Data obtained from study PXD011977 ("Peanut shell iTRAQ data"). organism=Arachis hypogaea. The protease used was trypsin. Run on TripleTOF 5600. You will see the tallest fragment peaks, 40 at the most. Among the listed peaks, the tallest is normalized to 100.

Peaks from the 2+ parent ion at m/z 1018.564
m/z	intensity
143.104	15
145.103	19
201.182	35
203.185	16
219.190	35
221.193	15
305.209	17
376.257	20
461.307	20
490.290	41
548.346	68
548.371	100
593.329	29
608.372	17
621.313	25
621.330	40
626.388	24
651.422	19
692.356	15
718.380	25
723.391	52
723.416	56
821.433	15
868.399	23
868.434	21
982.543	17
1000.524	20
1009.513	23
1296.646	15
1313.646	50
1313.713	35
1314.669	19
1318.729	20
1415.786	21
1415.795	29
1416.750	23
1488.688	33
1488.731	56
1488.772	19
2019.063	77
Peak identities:
m/z 548.371: y2 +PK(itraq8)
m/z 1318.729: y10
m/z 1415.786: y11 +P
m/z 490.290: b2 +(itraq8)-AN
m/z 621.330: b3 +M
m/z 718.380: b4 +P
m/z 1488.731: b12
m/z 593.329: a3
m/z 305.209: tag ion
Sequence: (itraq8)-ANMPPGPFVASDPK(itraq8) [90%]
PTMs: an iTRAQ 8-plex tag on the N-terminus and an iTRAQ 8-plex tag on K14
Formula: C78[13C]14H146N22[15N]2O25S
Explained intensity: 29%
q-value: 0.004
Neutral mass: 2035.113 Da